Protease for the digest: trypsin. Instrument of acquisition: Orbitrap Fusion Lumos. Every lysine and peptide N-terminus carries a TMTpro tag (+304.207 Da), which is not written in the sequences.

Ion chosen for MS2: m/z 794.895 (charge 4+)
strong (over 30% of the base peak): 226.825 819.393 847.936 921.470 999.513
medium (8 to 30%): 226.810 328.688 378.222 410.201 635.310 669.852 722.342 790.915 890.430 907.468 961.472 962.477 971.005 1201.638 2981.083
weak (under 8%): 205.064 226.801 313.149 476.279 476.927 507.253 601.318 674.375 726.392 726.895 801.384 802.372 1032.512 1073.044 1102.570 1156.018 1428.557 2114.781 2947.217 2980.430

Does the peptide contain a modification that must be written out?
Yes. Present: oxidation on M18.

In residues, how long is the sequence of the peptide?
30 residues long.

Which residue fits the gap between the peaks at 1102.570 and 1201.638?
Spacing 99.068 -> valine (V), residue mass 99.068.

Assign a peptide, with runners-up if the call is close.
GNPTVEAEVHLEGGFVGM[Oxidation]AAAPSGASTGSR
Match confidence: 99%

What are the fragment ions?
- 205.064: internal GM[Oxidation]
- 313.149: internal NPT
- 410.201: y_9 2+
- 476.279: b_2
- 507.253: y_5
- 635.310: y_7
- 669.852: b_10 2+
- 674.375: b_4
- 722.342: y_8
- 726.392: b_11 2+
- 726.895: b_11 2+ iso1
- 790.915: b_12 2+
- 801.384: y_9-H2O
- 802.372: y_9-NH3
- 819.393: y_9
- 847.936: b_14 2+
- 890.430: y_10
- 921.470: b_15 2+
- 961.472: y_11
- 962.477: y_11 iso1
- 971.005: b_16 2+
- 999.513: b_17 2+
- 1032.512: y_12
- 1102.570: b_8
- 1201.638: b_9